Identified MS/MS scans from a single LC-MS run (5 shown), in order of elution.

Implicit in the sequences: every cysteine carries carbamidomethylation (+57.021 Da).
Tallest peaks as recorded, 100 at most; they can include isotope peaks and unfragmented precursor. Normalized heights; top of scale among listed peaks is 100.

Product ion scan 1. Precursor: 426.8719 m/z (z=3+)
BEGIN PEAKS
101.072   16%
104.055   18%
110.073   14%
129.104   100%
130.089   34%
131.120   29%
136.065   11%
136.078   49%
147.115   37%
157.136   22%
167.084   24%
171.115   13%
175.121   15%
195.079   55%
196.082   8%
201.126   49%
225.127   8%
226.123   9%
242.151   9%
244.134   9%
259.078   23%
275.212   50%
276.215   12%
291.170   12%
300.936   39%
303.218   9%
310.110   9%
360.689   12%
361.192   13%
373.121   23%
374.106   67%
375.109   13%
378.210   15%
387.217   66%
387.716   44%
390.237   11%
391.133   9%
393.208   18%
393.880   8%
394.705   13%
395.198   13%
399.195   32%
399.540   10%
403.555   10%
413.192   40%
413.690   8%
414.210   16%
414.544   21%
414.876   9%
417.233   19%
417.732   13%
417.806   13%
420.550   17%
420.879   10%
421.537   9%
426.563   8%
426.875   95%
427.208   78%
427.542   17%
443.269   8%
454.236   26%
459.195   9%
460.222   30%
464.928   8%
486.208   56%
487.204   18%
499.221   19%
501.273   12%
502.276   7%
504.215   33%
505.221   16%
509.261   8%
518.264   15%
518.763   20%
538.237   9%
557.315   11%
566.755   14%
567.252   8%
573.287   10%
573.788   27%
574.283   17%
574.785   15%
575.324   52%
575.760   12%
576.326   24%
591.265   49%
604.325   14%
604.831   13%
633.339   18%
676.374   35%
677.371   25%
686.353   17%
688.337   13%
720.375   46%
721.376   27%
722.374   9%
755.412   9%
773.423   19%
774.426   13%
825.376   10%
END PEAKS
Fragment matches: imm. M (104.055), imm. H (110.073), y1-H2O (129.104), y1-NH3 (130.089), imm. Y (136.078), y1 (147.115), y3 (291.170), b7++ (413.192), b7++ iso1 (413.690), precursor+++ (426.875), precursor+++ iso1 (427.208), precursor+++ iso2 (427.542), y4 (454.236), b4 (460.222), b8-NH3++ (486.208), b9++ (538.237), b10++ (566.755), b10++ iso1 (567.252), y5-H2O (573.287), b5 (591.265), b7 (825.376)
Top hit: SRSEMPHYSGK, high, 90%
Monoisotopic mass: 1277.5823 Da | Intensity explained: 32% | Protein match: Glutamate--tRNA ligase (gltX, A0AAW9K4M5)
Looks chimeric with: QM[Oxidation]DLPTGQDKK/3 at m/z 426.22, with y2 (275.212), y3 (390.237), b3 (391.133), b4 (504.215), y5 (575.324), y6 (676.374), y7 (773.423)

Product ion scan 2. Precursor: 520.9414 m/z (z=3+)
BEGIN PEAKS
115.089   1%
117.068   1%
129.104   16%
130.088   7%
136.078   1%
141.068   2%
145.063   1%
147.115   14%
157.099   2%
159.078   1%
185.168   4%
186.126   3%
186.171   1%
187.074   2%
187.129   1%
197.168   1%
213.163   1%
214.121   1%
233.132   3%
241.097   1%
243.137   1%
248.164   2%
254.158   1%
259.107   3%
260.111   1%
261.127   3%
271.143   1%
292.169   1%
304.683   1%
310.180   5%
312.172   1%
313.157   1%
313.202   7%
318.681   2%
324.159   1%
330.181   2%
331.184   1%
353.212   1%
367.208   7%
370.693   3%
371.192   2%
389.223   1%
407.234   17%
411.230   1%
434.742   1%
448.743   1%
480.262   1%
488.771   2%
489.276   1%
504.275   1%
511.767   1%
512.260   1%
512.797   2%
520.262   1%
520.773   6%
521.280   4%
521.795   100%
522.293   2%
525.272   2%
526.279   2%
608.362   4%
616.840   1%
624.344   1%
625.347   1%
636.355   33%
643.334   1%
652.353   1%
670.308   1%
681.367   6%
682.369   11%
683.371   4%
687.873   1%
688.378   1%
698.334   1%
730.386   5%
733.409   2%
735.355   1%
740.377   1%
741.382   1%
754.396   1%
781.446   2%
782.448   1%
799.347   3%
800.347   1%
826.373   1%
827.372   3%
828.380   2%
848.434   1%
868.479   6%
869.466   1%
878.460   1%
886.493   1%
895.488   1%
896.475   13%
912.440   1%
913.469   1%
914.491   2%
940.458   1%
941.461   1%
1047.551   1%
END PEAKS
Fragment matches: y1-H2O (129.104), y1-NH3 (130.088), y1 (147.115), a2 (159.078), b2 (187.074), y11++ (616.840), y12++ (652.353), y13++ (687.873), y13++ iso1 (688.378), y9 (1047.551)
Top hit: ADAAGKTENTDVQLK, high, 90%
Monoisotopic mass: 1559.7791 Da | Intensity explained: 12% | Protein match: WxL domain-containing protein (RAK27_03530, A0AAW9JZF9)
Looks chimeric with: GVRPPEPYK/2 at m/z 521.79, with b2 (157.099), y2 (310.180), b3 (313.202), y3 (407.234), b6 (636.355), y6 (730.386), b7 (733.409), y7 (886.493), b8 (896.475)

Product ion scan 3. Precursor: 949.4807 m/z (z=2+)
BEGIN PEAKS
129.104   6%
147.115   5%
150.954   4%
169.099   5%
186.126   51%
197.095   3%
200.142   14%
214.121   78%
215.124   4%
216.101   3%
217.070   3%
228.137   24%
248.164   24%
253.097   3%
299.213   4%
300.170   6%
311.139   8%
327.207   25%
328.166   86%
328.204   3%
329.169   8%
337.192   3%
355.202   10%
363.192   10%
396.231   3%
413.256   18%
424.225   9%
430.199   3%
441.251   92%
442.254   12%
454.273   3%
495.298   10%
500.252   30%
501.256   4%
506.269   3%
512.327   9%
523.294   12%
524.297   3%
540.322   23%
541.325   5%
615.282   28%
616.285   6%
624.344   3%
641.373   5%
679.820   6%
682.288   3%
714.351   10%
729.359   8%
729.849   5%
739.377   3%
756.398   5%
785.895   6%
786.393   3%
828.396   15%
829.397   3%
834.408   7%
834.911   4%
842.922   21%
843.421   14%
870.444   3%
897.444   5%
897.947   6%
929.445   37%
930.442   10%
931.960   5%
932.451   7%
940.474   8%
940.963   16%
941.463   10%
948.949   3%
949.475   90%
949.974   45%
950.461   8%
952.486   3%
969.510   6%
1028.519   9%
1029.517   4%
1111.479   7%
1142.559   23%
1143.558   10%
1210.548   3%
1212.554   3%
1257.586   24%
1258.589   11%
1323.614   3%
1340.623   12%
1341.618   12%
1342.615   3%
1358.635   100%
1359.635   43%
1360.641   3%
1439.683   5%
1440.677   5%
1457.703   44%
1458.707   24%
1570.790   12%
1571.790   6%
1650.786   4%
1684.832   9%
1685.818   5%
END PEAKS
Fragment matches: y1-H2O (129.104), y1 (147.115), a2 (186.126), b2-NH3 (197.095), internal NL-CO (200.142), b2 (214.121), b2 iso1 (215.124), internal TN (216.101), internal NL (228.137), y2 (248.164), internal DH (253.097), a3 (300.170), b3-NH3 (311.139), internal VNL (327.207), b3 (328.166), b3 iso1 (329.169), y3 (363.192), a4 (413.256), b4-NH3 (424.225), internal VTDN (430.199), b4 (441.251), b4 iso1 (442.254), y4 (500.252), y4 iso1 (501.256), a5 (512.327), b5-NH3 (523.294), b5-NH3 iso1 (524.297), b5 (540.322), b5 iso1 (541.325), y5 (615.282), y5 iso1 (616.285), b6-NH3 (624.344), b6 (641.373), y12++ (679.820), y6 (714.351), y13++ (729.359), b7-NH3 (739.377), b7 (756.398), y14++ (785.895), y14++ iso1 (786.393), y7 (828.396), y7 iso1 (829.397), y15-NH3++ (834.408), y15-NH3++ iso1 (834.911), y15++ (842.922), y15++ iso1 (843.421), b8 (870.444), y8 (929.445), y8 iso1 (930.442), precursor-H2O++ (940.474), precursor-NH3++ (940.963), precursor-NH3++ iso1 (941.463), precursor++ (949.475), precursor++ iso1 (949.974), b9-NH3 (952.486), b9 (969.510), y9 (1028.519), y9 iso1 (1029.517), y10 (1142.559), y10 iso1 (1143.558), y11 (1257.586), y11 iso1 (1258.589), y12-H2O (1340.623), y12-NH3 (1341.618), y12-NH3 iso1 (1342.615), y12 (1358.635), y12 iso1 (1359.635), y12 iso2 (1360.641), y13-H2O (1439.683), y13-H2O iso1 (1440.677), y13 (1457.703), y13 iso1 (1458.707), y14 (1570.790), y14 iso1 (1571.790), b15 (1650.786), y15 (1684.832)
Top hit: NVNLVTDNVTNVDHDTK, very high, 99%
Monoisotopic mass: 1896.9177 Da | Intensity explained: 92% | Protein match: NADH:ubiquinone reductase (non-electrogenic) (RAK27_12665, A0AAW9KBH1)

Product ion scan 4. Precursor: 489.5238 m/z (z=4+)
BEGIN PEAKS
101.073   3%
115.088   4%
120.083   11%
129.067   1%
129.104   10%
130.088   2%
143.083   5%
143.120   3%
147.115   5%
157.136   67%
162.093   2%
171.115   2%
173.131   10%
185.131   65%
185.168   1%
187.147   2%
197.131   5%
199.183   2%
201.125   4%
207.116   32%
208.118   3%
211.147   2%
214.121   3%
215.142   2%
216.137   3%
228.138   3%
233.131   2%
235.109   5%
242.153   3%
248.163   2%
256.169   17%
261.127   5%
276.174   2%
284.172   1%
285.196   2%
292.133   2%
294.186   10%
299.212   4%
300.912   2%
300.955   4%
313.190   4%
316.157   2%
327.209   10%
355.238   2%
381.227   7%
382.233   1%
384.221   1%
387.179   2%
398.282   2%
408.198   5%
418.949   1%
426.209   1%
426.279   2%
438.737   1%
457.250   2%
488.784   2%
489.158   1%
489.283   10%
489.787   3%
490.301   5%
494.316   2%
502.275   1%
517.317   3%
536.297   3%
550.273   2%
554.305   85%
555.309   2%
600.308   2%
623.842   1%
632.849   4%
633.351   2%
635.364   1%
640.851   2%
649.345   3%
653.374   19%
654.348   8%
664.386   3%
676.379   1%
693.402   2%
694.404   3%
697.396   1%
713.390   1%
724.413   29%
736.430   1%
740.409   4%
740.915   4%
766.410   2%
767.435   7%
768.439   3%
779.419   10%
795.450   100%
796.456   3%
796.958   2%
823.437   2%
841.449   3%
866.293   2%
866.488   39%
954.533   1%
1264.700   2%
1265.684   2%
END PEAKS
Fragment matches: imm. F (120.083), y1-H2O (129.104), y1-NH3 (130.088), y1 (147.115), a2 (207.116), a2 iso1 (208.118), b2 (235.109), y2 (284.172), b3 (292.133), y3 (381.227), y3 iso1 (382.233), y6++ (384.221), y4 (494.316), y11-H2O++ (623.842), y11++ (632.849), y11++ iso1 (633.351), y5 (654.348), y13++ (740.409), y13++ iso1 (740.915), y6 (767.435), y6 iso1 (768.439), b15-NH3++ (779.419), y11 (1264.700)
Top hit: SFGAISKPGETILCLPHK, high, 90%
Monoisotopic mass: 1954.0346 Da | Intensity explained: 17% | Protein match: NusG domain II-containing protein (RAK27_12670, A0AAW9K5M6)
Looks chimeric with: LAAAVPYFK/2 at m/z 490.29, with b2 (185.131), b3 (256.169), y2 (294.186), b4 (327.209), b5 (426.279), y3 (457.250), y4 (554.305), y5 (653.374), y6 (724.413), y7 (795.450), y8 (866.488)

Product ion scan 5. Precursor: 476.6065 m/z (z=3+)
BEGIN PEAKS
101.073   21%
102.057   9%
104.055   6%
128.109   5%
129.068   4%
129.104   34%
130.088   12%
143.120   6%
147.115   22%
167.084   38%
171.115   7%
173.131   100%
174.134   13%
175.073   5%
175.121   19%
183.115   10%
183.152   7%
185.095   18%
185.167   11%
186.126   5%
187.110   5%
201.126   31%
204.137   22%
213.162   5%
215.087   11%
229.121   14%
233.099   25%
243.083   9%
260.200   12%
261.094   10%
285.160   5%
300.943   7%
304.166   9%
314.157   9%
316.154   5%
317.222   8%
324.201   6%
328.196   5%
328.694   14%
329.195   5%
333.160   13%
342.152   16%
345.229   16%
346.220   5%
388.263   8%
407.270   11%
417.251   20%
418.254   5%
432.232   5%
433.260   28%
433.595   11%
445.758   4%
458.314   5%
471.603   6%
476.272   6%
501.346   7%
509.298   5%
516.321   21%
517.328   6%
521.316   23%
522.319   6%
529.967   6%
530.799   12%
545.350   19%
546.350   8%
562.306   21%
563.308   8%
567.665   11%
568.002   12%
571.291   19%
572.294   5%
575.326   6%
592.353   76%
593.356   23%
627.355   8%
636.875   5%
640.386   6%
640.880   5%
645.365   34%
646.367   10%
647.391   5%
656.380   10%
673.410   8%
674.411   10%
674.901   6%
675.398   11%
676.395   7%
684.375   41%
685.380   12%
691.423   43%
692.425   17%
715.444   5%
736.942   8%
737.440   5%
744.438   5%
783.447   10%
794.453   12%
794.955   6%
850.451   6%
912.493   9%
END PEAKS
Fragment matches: imm. E (102.057), a2 (143.120), b2 (171.115), y1 (175.121), y2 (304.166), y3 (417.251), y3 iso1 (418.254), y4 (516.321), y4 iso1 (517.328), b5 (571.291), b5 iso1 (572.294), y5-H2O (627.355), y5 (645.365), y5 iso1 (646.367), a6 (656.380), b6 (684.375), b6 iso1 (685.380), y6 (744.438), b7 (783.447), b8 (912.493)
Top hit: AVRDELVEVIER, very high, 99%
Monoisotopic mass: 1426.7780 Da | Intensity explained: 20% | Protein match: Fe-S cluster assembly protein SufD (sufD, A0AAW9JWN3)
Looks chimeric with: TVLDSLKENGKDVIAIGK/4 at m/z 475.78, with y1 (147.115), b2 (201.126), y2 (204.137), y3 (317.222), y4 (388.263), y5 (501.346), y7 (715.444)

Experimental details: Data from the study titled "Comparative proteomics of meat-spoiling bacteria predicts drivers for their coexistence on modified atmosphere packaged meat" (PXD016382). Sample details: material: bacterial cells; medium: meat simulation medium; time: exponential growth phase. The sample was digested using trypsin. Spectra from Q Exactive HF-X, fragmentation method HCD.